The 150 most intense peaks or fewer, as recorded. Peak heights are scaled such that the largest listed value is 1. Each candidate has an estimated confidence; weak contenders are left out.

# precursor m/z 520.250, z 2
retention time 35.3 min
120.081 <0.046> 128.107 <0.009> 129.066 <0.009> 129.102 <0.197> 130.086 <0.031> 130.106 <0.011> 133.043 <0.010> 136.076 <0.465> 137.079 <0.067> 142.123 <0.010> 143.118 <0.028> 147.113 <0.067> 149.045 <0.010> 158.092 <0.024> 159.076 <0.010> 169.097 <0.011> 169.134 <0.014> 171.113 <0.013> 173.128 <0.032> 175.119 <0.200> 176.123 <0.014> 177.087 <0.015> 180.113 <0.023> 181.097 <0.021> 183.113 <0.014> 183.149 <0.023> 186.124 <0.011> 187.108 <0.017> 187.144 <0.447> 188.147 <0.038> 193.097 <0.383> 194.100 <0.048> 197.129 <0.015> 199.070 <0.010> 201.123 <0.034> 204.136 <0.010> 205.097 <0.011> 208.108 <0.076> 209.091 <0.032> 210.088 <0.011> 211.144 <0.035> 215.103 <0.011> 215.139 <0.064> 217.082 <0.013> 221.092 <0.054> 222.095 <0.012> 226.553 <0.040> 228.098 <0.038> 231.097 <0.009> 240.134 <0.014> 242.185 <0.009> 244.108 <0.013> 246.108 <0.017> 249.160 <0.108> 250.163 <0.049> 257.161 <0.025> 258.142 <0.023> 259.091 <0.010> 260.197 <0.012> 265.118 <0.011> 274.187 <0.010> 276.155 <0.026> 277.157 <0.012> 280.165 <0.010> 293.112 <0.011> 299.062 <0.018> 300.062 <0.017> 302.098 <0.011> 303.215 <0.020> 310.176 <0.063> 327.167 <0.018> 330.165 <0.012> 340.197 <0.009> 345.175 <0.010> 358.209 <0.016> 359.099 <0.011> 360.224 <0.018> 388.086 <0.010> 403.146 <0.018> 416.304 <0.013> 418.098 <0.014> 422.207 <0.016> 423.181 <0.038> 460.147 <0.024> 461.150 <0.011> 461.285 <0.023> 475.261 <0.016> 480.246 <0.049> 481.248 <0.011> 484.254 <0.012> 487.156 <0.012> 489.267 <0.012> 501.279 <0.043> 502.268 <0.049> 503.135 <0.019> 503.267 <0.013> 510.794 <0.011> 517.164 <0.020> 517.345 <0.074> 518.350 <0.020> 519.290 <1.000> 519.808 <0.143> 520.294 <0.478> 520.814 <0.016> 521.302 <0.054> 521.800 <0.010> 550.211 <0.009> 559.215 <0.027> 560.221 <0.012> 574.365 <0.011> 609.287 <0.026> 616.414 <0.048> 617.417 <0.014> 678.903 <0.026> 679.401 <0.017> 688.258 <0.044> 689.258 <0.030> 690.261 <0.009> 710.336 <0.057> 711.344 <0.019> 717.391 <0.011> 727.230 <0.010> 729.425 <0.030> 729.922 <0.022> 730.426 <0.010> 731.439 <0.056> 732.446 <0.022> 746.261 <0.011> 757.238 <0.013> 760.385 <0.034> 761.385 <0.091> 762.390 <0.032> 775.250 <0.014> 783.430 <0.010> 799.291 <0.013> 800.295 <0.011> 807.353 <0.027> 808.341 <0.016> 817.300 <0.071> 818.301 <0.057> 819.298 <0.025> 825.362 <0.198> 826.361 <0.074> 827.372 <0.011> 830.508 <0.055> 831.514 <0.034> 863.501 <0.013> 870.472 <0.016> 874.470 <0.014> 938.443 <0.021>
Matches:
* TLDTEGFEK (99%)
PTMs: none
Calculated monoisotopic mass: 1038.4870 Da
Cleavages seen: 7 of 8
Measured neutral mass: 1038.485 Da
Order taken from the database: G6-F7
Annotation: 187.14 (a2), 825.36 (y7), 129.10 (y1-H2O), 826.36 (y7 13C), 147.11 (y1), 215.14 (b2), 710.34 (y6), 480.25 (y4), 120.08 (F immonium), 188.15 (a2 13C), 130.09 (y1-NH3), 807.35 (y7-H2O), 609.29 (y5), 276.16 (y2), 258.14 (y2-H2O), 938.44 (y8), 711.34 (y6 13C), 403.15 (int(DTEG)), 808.34 (y7-NH3), 197.13 (b2-H2O), 330.17 (b3), 481.25 (y4 13C), 130.11 (y1-H2O 13C)

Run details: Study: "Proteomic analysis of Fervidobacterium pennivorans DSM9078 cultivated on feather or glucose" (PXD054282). Source organism: Fervidobacterium pennivorans DSM 9078. Sample conditions: strain: DSM 9078; genome: CP003260. Digested with trypsin. The data come from Orbitrap Exploris 480.